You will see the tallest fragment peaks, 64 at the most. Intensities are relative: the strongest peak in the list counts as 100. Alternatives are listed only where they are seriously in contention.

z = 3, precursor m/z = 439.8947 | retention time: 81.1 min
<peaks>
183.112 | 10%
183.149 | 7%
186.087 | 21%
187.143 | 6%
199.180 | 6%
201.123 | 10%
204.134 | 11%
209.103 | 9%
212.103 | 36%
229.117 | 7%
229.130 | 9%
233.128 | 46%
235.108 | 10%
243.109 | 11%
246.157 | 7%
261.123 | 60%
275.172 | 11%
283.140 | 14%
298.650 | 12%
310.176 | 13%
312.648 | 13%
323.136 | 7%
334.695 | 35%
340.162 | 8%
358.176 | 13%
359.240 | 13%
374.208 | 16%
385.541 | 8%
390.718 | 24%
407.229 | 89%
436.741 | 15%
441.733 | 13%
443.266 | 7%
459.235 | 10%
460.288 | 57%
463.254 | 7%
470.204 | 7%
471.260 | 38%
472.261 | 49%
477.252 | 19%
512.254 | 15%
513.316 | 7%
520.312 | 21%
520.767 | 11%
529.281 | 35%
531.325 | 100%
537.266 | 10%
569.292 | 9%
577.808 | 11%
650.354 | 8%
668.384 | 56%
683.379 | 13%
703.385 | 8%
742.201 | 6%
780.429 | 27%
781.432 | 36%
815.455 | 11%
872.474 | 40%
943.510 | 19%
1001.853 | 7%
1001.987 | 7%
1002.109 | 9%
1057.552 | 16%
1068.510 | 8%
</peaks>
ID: YPNAGFHATLAR
Conf.: 99%
Chemical formula: C60H88N18O16
Mass error: -0.2 ppm
Matched intensity: 58%
Backbone bonds with an ion: 10 of 11
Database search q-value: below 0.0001
Source protein: HD domain-containing protein (CT1400, Q8KCL5)
Location: 198-209
Stretches of unproven order: A11-R12
Interpreted peaks:
internal-NA 186.09
internal-HA 209.10
internal-PN 212.10
y(2)-NH3 229.13
a(2) 233.13
internal-NAG 243.11
y(2) 246.16
b(2) 261.12
internal-PNA 283.14
y(6)²⁺ 334.70
internal-PNAG 340.16
y(3) 359.24
y(11)³⁺ 385.54
y(8)²⁺ 436.74
y(4)-NH3 443.27
y(4) 460.29
y(9)-H2O²⁺ 463.25
y(9)²⁺ 472.26
y(5)-H2O 513.32
y(10)-NH3²⁺ 520.77
y(10)²⁺ 529.28
y(5) 531.33
y(11)-NH3²⁺ 569.29
y(11)²⁺ 577.81
y(6) 668.38
y(7) 815.46
y(8) 872.47
y(9) 943.51
y(10) 1057.55

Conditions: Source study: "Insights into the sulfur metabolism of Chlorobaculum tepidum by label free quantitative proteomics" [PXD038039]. The sample derives from Chlorobaculum tepidum TLS. Proteins were digested with trypsin. Fragmentation technique: HCD.